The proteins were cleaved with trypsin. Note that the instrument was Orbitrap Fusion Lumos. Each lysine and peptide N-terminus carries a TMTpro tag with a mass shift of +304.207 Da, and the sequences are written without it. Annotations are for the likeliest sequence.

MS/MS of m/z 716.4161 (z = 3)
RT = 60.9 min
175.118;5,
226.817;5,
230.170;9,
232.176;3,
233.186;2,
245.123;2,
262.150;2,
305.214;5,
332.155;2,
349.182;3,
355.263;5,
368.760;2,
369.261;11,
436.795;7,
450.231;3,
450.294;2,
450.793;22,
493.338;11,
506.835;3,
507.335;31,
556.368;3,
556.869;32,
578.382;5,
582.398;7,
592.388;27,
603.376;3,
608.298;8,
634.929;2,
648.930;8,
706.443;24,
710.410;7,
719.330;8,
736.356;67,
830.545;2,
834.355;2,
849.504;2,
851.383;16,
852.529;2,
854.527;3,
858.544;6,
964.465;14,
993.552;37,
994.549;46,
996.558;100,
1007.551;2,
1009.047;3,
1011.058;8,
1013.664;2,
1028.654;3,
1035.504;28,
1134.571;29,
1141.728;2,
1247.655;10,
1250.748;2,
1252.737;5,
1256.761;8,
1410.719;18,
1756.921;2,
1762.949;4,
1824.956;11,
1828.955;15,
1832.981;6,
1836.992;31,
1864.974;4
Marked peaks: [(175.12, "y1 +R"), (262.15, "y2 +S"), (349.18, "y3 +S"), (450.23, "y4 +T"), (608.30, "y6 +GT"), (736.36, "y7 +Q"), (851.38, "y8 +D"), (964.47, "y9 +L"), (1035.50, "y10 +A"), (1134.57, "y11 +V"), (1247.66, "y12 +I"), (1410.72, "y13 +Y"), (369.26, "b1^2 +K"), (450.79, "b2^2 +Y"), (1013.66, "b3 +I"), (507.34, "b3^2"), (556.87, "b4^2 +V"), (592.39, "b5^2 +A"), (648.93, "b6^2 +L"), (706.44, "b7^2 +D"), (849.50, "b10^2 +QGT"), (245.12, "y2-17"), (332.16, "y3-17"), (719.33, "y7-17"), (834.36, "y8-17"), (710.41, "precursor-18^3"), (305.21, "tag ion")]
Peptide matches:
1. KYIVALDQGTTSSR (99%)
Mods: only the fixed ones
Molecular formula: C82[13C]14H161N21[15N]4O29
Calculated mass: 2146.2243 Da
Precursor mass error: +1.0 ppm
Bonds covered: 12 of 13
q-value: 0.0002
Observed mass: 2146.226 Da
Order taken from the database: G9-T10